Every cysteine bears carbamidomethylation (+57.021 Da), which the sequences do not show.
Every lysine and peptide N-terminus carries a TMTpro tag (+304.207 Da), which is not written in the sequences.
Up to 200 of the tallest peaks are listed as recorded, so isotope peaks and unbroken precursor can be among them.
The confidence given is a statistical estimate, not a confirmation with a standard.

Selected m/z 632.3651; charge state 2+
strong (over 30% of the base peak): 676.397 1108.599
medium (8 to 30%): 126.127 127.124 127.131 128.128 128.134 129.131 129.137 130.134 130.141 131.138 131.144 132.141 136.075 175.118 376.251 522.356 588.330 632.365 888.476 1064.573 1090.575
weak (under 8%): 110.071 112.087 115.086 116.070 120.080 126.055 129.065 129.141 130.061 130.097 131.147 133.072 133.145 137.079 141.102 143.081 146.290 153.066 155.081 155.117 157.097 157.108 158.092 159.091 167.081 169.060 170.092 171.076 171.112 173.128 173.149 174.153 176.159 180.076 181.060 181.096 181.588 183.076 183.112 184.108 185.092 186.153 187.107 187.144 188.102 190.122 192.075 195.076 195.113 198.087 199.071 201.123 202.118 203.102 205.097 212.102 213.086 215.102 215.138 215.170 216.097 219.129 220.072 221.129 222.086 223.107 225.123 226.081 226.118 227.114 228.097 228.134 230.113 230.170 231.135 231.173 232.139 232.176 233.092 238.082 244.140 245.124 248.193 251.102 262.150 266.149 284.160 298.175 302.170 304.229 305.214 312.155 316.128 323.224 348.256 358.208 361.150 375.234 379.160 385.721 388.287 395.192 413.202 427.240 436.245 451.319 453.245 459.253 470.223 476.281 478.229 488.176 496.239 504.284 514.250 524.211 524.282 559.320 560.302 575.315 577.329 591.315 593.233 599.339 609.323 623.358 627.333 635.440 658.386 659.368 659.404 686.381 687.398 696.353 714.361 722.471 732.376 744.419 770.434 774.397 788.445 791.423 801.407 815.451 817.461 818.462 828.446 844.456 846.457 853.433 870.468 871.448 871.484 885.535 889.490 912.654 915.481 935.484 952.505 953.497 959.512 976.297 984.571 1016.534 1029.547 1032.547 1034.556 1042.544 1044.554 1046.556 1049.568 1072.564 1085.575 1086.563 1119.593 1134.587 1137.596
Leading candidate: APDVTTLSR
ID confidence: near certain
Molecular formula: C48[13C]7H95N13[15N]2O18; Monoisotopic mass: 1262.7155 Da; Precursor mass error: +0.1 ppm; Intensity explained: 63%; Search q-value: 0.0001; Source protein: Nicastrin (Ncstn, P57716); Observed mass: 1262.716 Da
Labelled peaks:
  175.118 y1
  262.150 y2
  375.234 y3
  476.281 y4
  577.329 y5
  676.397 y6
  791.423 y7
  888.476 y8
  376.251 b1
  588.330 b3
  687.398 b4
  788.445 b5
  157.108 y1-H2O
  158.092 y1-NH3
  244.140 y2-H2O
  245.124 y2-NH3
  358.208 y3-NH3
  459.253 y4-NH3
  559.320 y5-H2O
  560.302 y5-NH3
  658.386 y6-H2O
  659.368 y6-NH3
  774.397 y7-NH3
  870.468 y8-H2O
  871.448 y8-NH3
  770.434 b5-H2O
  871.484 b6-H2O
  984.571 b7-H2O
  348.256 a1
  659.404 a4
  623.358 parent-H2O 2+
  632.365 parent 2+
  284.160 int VTT-H2O
  302.170 int VTT
  312.155 int PDV
  413.202 int PDVT
  514.250 int PDVTT
  627.333 int PDVTTL
  112.087 immonium R-NH3
  305.214 intact tag
  126.127 reporter
  127.124 reporter
  127.131 reporter
  128.128 reporter
  128.134 reporter
  129.131 reporter
  129.137 reporter
  129.141 reporter
  130.134 reporter
  130.141 reporter
  131.138 reporter
  131.144 reporter
  131.147 reporter
  132.141 reporter
  133.145 reporter

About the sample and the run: organism=Mus musculus. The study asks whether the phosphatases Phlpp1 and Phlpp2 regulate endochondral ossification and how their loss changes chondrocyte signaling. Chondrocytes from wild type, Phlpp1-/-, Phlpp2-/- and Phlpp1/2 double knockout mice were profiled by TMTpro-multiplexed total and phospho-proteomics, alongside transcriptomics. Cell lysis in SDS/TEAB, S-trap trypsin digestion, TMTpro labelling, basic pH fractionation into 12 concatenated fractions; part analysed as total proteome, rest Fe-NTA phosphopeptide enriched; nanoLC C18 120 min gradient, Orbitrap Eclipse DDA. The sample: material: chondrocytes; extract: total protein (unenriched); fraction: 12. The protease used was trypsin.